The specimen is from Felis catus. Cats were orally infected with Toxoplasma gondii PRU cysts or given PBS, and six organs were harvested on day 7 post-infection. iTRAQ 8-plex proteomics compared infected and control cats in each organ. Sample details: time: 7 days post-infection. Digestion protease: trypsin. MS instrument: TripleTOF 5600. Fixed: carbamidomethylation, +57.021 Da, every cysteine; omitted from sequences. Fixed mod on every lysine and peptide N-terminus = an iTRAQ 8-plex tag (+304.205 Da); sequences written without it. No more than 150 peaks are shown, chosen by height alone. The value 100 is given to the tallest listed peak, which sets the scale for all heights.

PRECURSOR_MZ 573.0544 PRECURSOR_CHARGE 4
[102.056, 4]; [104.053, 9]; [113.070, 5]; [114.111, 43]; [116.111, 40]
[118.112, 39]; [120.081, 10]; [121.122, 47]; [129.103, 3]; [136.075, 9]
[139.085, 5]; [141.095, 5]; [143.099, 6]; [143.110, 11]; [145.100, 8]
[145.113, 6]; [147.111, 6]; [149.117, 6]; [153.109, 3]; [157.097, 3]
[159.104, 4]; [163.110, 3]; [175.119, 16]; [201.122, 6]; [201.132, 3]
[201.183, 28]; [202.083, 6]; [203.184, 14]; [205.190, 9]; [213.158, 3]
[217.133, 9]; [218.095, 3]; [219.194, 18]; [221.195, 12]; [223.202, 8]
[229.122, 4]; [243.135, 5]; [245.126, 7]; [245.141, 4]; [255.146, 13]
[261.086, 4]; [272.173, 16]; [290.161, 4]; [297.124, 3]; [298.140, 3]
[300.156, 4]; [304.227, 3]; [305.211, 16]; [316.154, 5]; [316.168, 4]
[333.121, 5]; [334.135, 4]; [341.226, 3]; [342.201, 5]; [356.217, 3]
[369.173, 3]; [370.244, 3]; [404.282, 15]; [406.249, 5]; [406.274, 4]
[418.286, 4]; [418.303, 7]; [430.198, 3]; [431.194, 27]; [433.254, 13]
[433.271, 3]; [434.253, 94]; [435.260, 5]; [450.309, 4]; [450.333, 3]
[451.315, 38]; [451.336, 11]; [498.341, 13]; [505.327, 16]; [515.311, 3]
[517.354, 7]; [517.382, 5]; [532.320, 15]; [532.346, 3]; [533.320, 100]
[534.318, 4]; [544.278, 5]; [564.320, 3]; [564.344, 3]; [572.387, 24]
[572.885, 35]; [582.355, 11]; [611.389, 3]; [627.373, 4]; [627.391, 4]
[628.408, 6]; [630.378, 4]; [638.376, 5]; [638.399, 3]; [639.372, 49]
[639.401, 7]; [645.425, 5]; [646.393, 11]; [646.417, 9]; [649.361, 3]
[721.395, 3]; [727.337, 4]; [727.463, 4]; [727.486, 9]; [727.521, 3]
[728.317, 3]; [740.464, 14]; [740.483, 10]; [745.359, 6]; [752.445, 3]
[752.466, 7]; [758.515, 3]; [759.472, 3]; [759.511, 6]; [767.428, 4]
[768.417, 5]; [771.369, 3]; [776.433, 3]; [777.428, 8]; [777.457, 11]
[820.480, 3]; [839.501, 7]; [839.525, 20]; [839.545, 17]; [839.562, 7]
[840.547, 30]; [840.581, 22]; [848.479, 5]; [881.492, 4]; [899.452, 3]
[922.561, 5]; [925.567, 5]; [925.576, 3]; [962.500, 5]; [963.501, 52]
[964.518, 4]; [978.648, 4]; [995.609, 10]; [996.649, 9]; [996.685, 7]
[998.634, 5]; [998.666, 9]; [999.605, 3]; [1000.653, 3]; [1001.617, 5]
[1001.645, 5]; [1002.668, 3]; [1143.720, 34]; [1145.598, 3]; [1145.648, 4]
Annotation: 451.315 [y1 +K], 582.355 [y2 +M], 639.372 [y3 +G], 752.466 [y4 +I], 881.492 [y5 +E], 434.253 [b1 +E], 533.320 [b2 +V], 630.378 [b3 +P], 777.428 [b4 +F], 848.479 [b5 +A], 963.501 [b6 +D], 564.344 [y2-H2O], 515.311 [b2-H2O], 1145.598 [b8-H2O], 505.327 [a2], 820.480 [a5], 300.156 [int ADL], 333.121 [int SNM], 334.135 [int FAD], 431.194 [int MEIG], 544.278 [int PFADL], 102.056 [imm E], 104.053 [imm M], 305.211 [whole tag], 114.111 [reporter ion], 116.111 [reporter ion], 118.112 [reporter ion], 121.122 [reporter ion], 435.260 [b1 iso1], 534.318 [b2 iso1]
Plausible peptides:
1. EVPFADLSNMEIGMK 0.99
Modifications: only the fixed ones | Chemical formula: C87[13C]14H165N23[15N]2O30S2 | Error: -5.3 ppm | Intensity explained: 42% | Bond coverage: 11 of 14 | Source protein: Scaffold protein ILK (ILK, A0ABI7Z7G9) | Location: 357-371 | Stretches of unproven order: L7-M10